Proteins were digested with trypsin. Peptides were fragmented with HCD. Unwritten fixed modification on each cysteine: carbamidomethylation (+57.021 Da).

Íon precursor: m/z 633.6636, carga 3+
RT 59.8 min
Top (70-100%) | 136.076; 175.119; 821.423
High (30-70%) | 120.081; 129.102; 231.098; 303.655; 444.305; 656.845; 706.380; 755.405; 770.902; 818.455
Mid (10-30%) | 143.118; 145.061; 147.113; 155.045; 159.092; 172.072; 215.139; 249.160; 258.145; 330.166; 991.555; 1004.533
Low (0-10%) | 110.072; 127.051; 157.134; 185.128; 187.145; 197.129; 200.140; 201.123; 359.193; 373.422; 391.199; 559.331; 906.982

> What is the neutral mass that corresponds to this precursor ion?
1897.969 Da, the result of (m/z minus 1.00728) times 3.

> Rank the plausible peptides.
SGLTEVYQWYLDLRR
Probability: 99%

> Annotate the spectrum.
127.051: b(2)-H2O
136.076: imm Y
145.061: b(2)
159.092: imm W
175.119: y(1)
187.145: LT-CO internal
197.129: LT-H2O internal
215.139: LT internal
231.098: TE internal
258.145: b(3)
330.166: TEV internal
359.193: b(4)
391.199: VYQ internal
444.305: y(3)
559.331: y(4)
656.845: y(9)++
706.380: y(10)++
770.902: y(11)++
818.455: y(6)-NH3
821.423: y(12)++
1004.533: y(7)-NH3

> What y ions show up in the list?
y1, y3, y4, y9, y10, y11 and y12.

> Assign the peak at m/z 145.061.
m/z 145.061 is b(2): the first 2 residues (SG), charge 1+.